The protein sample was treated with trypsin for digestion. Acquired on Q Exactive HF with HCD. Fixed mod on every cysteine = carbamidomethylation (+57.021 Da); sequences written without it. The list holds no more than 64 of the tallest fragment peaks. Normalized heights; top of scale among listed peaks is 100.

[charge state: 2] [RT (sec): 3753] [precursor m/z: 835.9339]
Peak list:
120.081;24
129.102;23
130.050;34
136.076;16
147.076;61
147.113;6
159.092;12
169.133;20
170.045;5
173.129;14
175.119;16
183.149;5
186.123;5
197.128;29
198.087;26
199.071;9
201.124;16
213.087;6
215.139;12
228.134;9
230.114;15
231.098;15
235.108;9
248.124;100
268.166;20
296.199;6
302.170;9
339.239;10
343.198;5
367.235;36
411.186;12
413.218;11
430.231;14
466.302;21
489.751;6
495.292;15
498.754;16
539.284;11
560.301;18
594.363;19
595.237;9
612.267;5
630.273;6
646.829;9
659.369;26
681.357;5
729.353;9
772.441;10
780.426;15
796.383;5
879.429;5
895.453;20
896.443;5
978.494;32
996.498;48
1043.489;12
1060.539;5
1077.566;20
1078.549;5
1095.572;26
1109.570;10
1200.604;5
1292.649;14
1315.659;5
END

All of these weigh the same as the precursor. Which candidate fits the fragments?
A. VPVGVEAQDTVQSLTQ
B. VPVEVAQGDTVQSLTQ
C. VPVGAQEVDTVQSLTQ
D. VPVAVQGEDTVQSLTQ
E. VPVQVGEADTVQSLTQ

Best fit: D
Matching b and y ions: 8 for A, 8 for B, 9 for C, 11 for D and 8 for E.

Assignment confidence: very strong
Labelled peaks: 147.076 (y1), 248.124 (y2), 197.128 (b2), 296.199 (b3), 367.235 (b4), 466.302 (b5), 594.363 (b6), 780.426 (b8), 895.453 (b9), 996.498 (b10), 1095.572 (b11), 130.050 (y1-NH3), 230.114 (y2-H2O), 231.098 (y2-NH3), 343.198 (y3-H2O), 430.231 (y4-H2O), 978.494 (b10-H2O), 1077.566 (b11-H2O), 1078.549 (b11-NH3), 1292.649 (b13-H2O), 169.133 (a2), 339.239 (a4), 173.129 (internal-TV-CO), 201.124 (internal-TV), 215.139 (internal-LT), 228.134 (internal-VQ), 268.166 (internal-PVA), 302.170 (internal-SLT), 495.292 (internal-PVAVQ)